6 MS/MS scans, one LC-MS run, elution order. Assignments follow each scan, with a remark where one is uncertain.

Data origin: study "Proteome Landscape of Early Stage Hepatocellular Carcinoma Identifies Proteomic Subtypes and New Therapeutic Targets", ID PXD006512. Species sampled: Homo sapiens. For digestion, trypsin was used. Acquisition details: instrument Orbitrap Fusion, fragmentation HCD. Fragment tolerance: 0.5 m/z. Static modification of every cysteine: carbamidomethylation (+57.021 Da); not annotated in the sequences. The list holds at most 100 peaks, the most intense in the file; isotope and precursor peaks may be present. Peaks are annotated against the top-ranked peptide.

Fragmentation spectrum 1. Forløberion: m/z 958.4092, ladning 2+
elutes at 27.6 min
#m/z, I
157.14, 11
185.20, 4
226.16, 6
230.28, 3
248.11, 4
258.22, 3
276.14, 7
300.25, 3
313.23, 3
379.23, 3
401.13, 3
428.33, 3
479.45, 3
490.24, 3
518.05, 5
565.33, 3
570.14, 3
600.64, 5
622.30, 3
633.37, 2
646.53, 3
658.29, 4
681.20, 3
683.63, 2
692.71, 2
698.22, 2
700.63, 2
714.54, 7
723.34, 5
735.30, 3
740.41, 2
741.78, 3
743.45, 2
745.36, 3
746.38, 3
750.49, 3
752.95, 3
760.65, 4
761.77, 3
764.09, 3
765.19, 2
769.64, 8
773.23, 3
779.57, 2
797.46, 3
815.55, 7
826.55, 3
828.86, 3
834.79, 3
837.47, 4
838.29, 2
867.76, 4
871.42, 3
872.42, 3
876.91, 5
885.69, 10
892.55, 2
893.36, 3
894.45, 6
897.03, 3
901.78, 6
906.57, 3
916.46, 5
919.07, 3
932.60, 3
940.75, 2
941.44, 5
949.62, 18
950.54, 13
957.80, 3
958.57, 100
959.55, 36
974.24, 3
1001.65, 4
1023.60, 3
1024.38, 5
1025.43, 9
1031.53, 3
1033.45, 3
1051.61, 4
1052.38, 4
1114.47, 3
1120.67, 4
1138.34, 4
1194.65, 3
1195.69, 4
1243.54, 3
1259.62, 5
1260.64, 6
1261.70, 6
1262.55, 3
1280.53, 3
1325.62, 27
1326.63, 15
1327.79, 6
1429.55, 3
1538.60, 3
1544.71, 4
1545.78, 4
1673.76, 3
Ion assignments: [(226.16, "b2-NH3"), (248.11, "y2"), (379.23, "y3"), (565.33, "y5"), (773.23, "y7"), (837.47, "y14++"), (885.69, "b15++"), (893.36, "b7"), (949.62, "prec-H2O++"), (1023.60, "y9"), (1138.34, "y10"), (1280.53, "b10"), (1429.55, "y12"), (1544.71, "y13"), (1545.78, "y13 M+1"), (1673.76, "y14")]
Proposed peptide: NKEDQYDHLDAADMTK, carrying a sodium ion in place of a proton (+21.982 Da) at an undetermined site - 90%
Protein match: Heat shock 70 kDa protein 4 (HSPA4, P34932)

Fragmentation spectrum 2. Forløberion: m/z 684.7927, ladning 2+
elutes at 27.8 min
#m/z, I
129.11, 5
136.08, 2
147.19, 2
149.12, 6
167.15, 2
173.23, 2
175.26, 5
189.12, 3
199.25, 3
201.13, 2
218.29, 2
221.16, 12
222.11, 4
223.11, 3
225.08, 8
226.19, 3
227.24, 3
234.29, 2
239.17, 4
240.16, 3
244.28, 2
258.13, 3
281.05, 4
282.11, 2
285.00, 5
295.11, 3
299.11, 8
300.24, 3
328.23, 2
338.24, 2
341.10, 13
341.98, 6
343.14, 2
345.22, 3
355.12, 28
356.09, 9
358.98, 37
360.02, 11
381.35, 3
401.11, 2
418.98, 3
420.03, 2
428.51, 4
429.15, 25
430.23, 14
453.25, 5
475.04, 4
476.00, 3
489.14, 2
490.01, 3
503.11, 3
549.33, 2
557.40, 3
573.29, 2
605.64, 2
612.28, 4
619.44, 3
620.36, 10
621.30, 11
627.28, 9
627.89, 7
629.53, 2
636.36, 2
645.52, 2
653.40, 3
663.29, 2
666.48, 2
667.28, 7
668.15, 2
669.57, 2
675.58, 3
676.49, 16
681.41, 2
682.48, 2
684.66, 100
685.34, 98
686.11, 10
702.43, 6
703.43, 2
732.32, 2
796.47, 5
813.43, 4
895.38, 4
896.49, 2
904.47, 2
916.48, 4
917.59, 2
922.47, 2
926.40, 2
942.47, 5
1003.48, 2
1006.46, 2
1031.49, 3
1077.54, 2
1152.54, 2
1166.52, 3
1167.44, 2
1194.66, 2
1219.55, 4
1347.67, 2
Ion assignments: [(136.08, "immonium Y"), (175.26, "y1"), (453.25, "b4"), (627.28, "y10++"), (667.28, "b6"), (668.15, "b6 M+1"), (702.43, "y5"), (703.43, "y5 M+1"), (916.48, "y7"), (917.59, "y7 M+1"), (1003.48, "a9"), (1166.52, "a10"), (1194.66, "b10")]
Proposed peptide: DAEDVDLNHYR plus a sodium ion in place of a proton (+21.982 Da), site not determined - 40%

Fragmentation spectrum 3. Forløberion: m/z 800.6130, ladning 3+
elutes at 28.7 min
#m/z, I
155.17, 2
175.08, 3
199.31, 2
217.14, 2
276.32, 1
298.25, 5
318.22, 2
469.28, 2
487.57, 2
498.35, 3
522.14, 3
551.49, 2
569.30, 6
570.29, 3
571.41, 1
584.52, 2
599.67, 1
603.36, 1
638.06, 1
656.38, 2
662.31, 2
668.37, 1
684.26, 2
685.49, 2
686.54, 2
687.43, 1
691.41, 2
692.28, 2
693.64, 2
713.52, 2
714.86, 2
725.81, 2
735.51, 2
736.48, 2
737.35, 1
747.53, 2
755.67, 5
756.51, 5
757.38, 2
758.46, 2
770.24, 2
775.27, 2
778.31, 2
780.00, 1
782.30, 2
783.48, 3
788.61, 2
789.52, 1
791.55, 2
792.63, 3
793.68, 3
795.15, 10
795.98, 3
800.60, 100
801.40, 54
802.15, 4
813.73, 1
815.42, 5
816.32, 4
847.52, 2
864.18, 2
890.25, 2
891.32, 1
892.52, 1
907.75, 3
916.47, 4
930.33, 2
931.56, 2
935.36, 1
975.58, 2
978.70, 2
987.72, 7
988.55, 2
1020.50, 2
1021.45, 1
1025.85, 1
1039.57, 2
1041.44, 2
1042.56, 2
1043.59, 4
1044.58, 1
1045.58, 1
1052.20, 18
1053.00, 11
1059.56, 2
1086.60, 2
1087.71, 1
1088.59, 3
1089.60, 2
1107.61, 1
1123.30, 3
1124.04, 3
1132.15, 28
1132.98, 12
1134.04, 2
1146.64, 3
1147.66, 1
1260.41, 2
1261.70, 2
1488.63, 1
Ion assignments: [(175.08, "y1"), (298.25, "b2"), (318.22, "y2-NH3"), (498.35, "y3"), (569.30, "y4"), (570.29, "y4 M+1"), (684.26, "y5"), (755.67, "y12++"), (775.27, "b6"), (793.68, "b13++"), (815.42, "y6"), (864.18, "y14++"), (890.25, "b7"), (891.32, "b7 M+1"), (916.47, "b15++"), (930.33, "y7"), (987.72, "y16++"), (1052.20, "y17++"), (1059.56, "y8"), (1132.15, "y18++"), (1146.64, "y9"), (1147.66, "y9 M+1"), (1260.41, "y10")]
Proposed peptide: HCECSTDEVNSEDMDAYCR and a sodium ion in place of a proton (+21.982 Da), position not fixed by the fragments - 90%
Protein match: Integrin beta-1 (ITGB1, P05556)

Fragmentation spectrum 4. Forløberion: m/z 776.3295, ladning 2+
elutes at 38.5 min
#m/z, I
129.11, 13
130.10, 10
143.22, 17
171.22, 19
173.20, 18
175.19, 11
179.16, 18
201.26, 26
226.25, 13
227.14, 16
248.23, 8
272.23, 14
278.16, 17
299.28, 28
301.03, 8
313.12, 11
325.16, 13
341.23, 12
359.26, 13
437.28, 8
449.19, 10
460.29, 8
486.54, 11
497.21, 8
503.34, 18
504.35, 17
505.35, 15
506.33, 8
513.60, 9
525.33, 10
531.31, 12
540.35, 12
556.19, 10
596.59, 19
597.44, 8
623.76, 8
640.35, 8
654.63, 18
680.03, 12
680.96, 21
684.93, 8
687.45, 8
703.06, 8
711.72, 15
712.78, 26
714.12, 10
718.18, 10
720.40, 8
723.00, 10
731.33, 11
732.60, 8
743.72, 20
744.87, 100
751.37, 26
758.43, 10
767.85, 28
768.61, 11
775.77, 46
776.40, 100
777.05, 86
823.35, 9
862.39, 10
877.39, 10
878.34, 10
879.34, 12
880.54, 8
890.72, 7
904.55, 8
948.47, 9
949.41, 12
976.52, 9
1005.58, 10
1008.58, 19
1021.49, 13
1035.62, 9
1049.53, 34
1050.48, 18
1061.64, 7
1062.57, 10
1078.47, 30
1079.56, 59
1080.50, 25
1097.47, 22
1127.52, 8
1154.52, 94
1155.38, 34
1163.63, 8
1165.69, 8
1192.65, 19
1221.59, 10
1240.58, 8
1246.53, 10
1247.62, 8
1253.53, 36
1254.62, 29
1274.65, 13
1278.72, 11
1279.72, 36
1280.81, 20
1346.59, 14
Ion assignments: [(143.22, "a2"), (171.22, "b2"), (179.16, "y1"), (278.16, "y2"), (299.28, "b3"), (437.28, "b5-H2O"), (503.34, "y4"), (751.37, "y6"), (862.39, "y7-H2O"), (1049.53, "b10"), (1050.48, "b10 M+1"), (1097.47, "y9"), (1154.52, "y10"), (1155.38, "y10 M+1"), (1253.53, "y11"), (1254.62, "y11 M+1"), (1274.65, "b12")]
Proposed peptide: GLQVGGCEPEPQVC plus a sodium ion in place of a proton (+21.982 Da), site not determined - 90%
Protein match: Thimet oligopeptidase (THOP1, P52888)

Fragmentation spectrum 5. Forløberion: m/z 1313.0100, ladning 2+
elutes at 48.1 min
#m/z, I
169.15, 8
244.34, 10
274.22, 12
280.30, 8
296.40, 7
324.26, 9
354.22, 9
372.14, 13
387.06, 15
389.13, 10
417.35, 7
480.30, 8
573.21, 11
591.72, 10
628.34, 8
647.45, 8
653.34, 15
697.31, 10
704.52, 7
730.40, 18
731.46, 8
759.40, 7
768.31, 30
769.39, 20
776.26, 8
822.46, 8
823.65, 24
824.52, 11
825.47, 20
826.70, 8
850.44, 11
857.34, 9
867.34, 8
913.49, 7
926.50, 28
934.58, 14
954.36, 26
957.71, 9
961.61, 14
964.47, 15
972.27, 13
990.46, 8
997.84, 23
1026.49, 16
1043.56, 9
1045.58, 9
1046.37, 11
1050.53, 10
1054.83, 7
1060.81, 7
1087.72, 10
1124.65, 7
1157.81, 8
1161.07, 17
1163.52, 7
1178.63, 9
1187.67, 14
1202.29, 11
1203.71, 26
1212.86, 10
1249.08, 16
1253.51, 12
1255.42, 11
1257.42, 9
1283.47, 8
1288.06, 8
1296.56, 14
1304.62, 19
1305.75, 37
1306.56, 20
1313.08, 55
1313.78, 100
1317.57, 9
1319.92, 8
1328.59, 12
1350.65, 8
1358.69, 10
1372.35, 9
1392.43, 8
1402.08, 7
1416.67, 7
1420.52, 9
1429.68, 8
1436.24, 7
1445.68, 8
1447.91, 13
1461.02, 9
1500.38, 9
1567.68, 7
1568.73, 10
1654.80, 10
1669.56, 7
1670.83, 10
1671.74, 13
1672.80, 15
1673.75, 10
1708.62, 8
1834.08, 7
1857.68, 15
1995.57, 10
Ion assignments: [(389.13, "y3"), (647.45, "y5"), (768.31, "b6"), (954.36, "b7"), (997.84, "y15++"), (1050.53, "y8"), (1202.29, "b9"), (1255.42, "y19++"), (1671.74, "y13"), (1672.80, "y13 M+1"), (1857.68, "y14")]
Proposed peptide: DTWVEHWPEEDECQDEENQK + a sodium ion in place of a proton (+21.982 Da) (site open) - 40%

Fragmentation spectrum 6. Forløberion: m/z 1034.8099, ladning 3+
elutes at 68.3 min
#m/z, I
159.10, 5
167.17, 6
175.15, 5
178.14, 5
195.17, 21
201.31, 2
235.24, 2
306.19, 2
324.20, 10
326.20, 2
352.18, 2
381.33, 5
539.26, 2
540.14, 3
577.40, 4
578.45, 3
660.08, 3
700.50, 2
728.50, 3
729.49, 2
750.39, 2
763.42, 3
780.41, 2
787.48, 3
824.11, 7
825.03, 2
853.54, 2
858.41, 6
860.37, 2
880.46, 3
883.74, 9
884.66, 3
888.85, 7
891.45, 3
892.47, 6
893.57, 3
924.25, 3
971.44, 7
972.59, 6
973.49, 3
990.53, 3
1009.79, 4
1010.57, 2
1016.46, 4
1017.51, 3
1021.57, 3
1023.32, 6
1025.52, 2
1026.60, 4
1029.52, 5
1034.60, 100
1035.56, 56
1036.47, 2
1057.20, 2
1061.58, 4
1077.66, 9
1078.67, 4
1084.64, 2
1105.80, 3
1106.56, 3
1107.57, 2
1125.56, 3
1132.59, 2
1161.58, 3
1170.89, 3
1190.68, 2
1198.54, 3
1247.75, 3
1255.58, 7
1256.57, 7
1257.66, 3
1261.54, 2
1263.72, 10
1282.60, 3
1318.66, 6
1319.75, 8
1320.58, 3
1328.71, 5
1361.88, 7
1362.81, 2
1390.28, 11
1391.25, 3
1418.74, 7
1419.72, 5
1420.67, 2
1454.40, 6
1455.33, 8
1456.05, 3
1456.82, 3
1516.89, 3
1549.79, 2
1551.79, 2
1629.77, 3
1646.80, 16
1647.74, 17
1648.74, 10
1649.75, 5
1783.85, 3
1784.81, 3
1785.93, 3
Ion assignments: [(159.10, "immonium W"), (167.17, "a2"), (175.15, "y1"), (195.17, "b2"), (306.19, "b3-H2O"), (324.20, "b3"), (381.33, "b4"), (577.40, "b6"), (660.08, "b12++"), (728.50, "b13++"), (763.42, "b7"), (787.48, "y6"), (824.11, "y14++"), (858.41, "y7"), (883.74, "y15-H2O++ or b24+++"), (891.45, "b8"), (892.47, "y15++"), (924.25, "b16++"), (971.44, "y8"), (990.53, "b9"), (1061.58, "b10"), (1084.64, "y9"), (1198.54, "y10"), (1247.75, "b11"), (1255.58, "y11"), (1318.66, "b12"), (1418.74, "y12"), (1419.72, "y12 M+1"), (1454.40, "y25++"), (1455.33, "b26-H2O++"), (1549.79, "y13"), (1629.77, "y14-NH3"), (1646.80, "y14"), (1647.74, "y14 M+1"), (1783.85, "y15"), (1784.81, "y15 M+1")]
Proposed peptide: GHEGPVWQVAWAHPMYGNILASCSYDR picked at isotope +1 - 30%; GHEGPVWQVAWAHPMYGN[Deamidated]ILASCSYDR - 25%